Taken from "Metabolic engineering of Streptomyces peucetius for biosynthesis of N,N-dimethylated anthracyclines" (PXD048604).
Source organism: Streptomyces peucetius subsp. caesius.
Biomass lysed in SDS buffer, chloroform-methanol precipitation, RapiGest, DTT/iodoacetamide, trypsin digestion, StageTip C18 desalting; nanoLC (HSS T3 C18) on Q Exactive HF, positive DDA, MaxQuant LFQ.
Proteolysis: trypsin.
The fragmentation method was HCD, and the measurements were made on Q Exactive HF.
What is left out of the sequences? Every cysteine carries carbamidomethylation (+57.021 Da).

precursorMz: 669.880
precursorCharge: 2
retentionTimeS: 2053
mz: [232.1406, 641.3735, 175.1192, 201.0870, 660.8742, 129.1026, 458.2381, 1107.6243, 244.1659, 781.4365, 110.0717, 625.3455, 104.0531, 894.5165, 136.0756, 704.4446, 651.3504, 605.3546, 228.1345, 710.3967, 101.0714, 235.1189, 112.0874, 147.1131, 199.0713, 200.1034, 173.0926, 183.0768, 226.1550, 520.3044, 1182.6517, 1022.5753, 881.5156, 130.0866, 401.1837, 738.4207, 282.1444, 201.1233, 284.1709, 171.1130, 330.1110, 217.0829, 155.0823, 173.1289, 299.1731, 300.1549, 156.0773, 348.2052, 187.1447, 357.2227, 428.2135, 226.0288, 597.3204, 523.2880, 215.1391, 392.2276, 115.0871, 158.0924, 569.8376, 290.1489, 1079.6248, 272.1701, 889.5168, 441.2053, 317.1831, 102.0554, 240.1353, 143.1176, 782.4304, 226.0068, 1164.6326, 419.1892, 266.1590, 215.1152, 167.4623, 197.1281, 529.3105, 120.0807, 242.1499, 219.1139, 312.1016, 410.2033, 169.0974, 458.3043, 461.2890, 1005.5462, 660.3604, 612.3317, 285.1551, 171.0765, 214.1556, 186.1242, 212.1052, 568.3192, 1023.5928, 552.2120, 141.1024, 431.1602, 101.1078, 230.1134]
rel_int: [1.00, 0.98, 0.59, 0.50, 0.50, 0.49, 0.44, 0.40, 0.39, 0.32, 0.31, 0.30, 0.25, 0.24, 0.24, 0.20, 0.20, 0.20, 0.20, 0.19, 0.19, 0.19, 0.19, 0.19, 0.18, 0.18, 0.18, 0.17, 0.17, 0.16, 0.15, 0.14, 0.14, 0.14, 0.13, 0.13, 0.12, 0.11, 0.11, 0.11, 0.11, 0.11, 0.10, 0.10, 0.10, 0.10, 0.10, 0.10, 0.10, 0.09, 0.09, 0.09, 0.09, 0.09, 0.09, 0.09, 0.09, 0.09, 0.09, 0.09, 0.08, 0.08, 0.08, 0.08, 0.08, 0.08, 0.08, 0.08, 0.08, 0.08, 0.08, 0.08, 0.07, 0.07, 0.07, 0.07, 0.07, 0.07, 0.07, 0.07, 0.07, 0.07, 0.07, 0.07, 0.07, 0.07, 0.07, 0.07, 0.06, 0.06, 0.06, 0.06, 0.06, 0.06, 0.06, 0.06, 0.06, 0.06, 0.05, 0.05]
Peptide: EAVQLALRPEGR (very high)
Mods: none
Formula: C57H99N19O18
Intensity explained: 46%
Bond coverage: 8 of 11
Precursor neutral mass: 1337.745 Da
Peaks accounted for: imm(Q) = 101.0714 | a1 = 102.0554 | imm(R-NH3) = 112.0874 | internal-AV-CO = 143.1176 | y1-NH3 = 158.0924 | internal-AV = 171.1130 | a2 = 173.0926 | y1 = 175.1192 | b2-H2O = 183.0768 | b2 = 201.0870 | internal-QL-CO = 214.1556 | y2-NH3 = 215.1152 | internal-VQ = 228.1345 | y2 = 232.1406 | internal-QL = 242.1499 | b3-H2O = 282.1444 | internal-AVQ = 299.1731 | b3 = 300.1549 | b4-H2O = 410.2033 | b4 = 428.2135 | y4-NH3 = 441.2053 | y4 = 458.2381 | y9++ = 520.3044 | b5-H2O = 523.2880 | y10++ = 569.8376 | y11++ = 605.3546 | b6 = 612.3317 | p-H2O++ = 660.8742 | y6-NH3 = 710.3967 | y7-NH3 = 781.4365 | b8 = 881.5156 | y8-NH3 = 894.5165 | y9-NH3 = 1022.5753 | a10 = 1079.6248 | b10 = 1107.6243 | b11 = 1164.6326